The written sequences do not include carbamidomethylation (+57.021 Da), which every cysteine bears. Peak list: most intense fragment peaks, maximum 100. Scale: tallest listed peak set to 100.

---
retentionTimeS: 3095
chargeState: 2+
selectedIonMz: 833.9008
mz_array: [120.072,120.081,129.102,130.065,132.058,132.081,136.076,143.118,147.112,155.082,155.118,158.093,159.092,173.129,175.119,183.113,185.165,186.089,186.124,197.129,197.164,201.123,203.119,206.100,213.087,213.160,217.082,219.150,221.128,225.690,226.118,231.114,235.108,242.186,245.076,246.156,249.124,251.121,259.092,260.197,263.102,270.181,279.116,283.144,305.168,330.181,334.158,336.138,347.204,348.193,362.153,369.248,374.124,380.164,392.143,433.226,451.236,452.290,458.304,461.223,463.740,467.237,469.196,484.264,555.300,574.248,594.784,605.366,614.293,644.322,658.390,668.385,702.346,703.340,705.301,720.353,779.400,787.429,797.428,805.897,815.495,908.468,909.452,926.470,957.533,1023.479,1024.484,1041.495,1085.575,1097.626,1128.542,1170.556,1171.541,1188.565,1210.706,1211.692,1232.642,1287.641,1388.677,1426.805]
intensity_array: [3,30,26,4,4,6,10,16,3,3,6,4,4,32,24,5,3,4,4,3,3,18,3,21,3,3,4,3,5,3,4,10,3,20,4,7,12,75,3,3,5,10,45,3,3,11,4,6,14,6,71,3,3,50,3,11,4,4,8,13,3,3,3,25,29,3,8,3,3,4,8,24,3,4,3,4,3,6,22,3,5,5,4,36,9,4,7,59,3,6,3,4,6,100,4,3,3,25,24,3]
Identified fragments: 1188.565 y10, 251.121 a2, 362.153 b3-H2O, 1041.495 y9, 380.164 b3, 279.116 b2, 926.470 y8, 173.129 TV-CO internal, 120.081 F immonium, 555.300 y5, 1287.641 y11, 484.264 y4, 1388.677 y12, 175.119 y1, 668.385 y6, 797.428 y7, 201.123 TV internal, 347.204 y3, 461.223 b4-H2O, 249.124 FT internal, 330.181 y3-NH3, 231.114 FT-H2O internal, 594.784 y10^2, 246.156 y2, 348.193 FTV internal, 1171.541 y10-NH3, 908.468 y8-H2O, 183.113 TV-H2O internal, 263.102 FD internal, 221.128 FT-CO internal, 909.452 y8-NH3, 1170.556 y10-H2O, 644.322 y11^2, 158.093 y1-NH3, 217.082 DE-CO internal, 1023.479 y9-H2O, 245.076 DE internal, 467.237 y4-NH3, 235.108 FD-CO internal, 392.143 FDE internal, 463.740 y8^2, 259.092 EE internal
ID: MFTVFDEELAHTAR
Confidence: 0.99
Molecular formula: C74H111N19O23S
Calculated mass: 1665.7821 Da
Backbone bonds with an ion: 12 of 13
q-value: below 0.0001
Observed mass: 1665.787 Da
Order not fixed by the main ion series: M1-F2

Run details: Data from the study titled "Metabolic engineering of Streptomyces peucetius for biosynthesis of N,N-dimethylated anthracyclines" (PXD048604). Sample: Streptomyces peucetius subsp. caesius. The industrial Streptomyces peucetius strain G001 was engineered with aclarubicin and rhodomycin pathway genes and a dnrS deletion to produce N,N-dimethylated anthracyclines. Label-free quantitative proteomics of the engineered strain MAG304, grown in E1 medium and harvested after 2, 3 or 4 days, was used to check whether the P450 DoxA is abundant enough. Peptides were produced with trypsin as the protease. The instrument in this experiment was Q Exactive HF; ions were fragmented by HCD.